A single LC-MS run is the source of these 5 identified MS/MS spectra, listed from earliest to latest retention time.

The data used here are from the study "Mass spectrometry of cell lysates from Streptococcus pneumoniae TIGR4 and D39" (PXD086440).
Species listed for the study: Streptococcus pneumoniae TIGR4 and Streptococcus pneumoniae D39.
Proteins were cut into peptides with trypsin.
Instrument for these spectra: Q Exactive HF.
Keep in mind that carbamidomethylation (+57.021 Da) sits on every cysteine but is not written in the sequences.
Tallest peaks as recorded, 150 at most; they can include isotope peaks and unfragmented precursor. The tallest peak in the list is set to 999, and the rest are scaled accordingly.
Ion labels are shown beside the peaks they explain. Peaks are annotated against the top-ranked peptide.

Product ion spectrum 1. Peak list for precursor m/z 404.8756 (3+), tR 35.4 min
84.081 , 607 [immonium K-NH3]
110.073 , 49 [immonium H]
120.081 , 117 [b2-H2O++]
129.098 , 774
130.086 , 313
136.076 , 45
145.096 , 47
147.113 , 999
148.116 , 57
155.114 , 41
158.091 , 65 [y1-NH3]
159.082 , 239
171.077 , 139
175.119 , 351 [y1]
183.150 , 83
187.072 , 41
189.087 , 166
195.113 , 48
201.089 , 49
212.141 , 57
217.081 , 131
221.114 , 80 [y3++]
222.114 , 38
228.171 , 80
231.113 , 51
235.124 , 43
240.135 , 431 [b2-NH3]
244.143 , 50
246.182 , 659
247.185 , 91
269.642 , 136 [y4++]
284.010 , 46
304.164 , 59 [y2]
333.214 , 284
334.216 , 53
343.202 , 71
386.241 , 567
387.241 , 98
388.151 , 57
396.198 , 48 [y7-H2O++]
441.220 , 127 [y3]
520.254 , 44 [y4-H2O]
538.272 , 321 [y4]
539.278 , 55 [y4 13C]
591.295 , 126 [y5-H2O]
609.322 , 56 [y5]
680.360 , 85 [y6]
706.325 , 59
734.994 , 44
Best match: KQFEAAPHER
ID confidence: 99%
Not ruled out: none

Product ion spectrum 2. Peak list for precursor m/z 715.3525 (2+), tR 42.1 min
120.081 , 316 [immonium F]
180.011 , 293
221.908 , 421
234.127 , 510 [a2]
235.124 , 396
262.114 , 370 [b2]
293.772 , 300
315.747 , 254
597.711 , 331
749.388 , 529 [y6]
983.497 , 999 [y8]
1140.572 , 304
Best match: NFGQPHPEGYRK
ID confidence: 90%
Not ruled out: none

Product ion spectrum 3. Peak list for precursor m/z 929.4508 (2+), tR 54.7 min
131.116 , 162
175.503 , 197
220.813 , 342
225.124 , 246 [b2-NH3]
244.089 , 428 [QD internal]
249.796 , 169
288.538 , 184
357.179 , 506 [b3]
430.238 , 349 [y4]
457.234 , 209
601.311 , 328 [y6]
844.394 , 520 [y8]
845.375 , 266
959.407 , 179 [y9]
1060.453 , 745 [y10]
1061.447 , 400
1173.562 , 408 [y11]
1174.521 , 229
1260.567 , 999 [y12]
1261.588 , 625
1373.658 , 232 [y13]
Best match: IQDAGISITDNEGNPSAR
ID confidence: 99%
Not ruled out: none

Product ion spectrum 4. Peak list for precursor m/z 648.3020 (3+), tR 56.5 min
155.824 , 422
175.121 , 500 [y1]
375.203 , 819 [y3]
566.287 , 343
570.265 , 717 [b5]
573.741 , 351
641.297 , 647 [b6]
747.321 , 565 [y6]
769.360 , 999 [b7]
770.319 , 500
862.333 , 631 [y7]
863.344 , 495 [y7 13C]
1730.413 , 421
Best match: VADHFAQIAQDEQDAER
ID confidence: 90%
Not ruled out: none

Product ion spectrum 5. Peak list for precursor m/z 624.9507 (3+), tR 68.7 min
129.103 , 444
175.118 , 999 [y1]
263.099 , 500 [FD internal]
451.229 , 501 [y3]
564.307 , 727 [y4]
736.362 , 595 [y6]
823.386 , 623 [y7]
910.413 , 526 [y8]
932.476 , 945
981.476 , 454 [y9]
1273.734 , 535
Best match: NQSSNVFDASSGDLFER
ID confidence: 90%
Not ruled out: none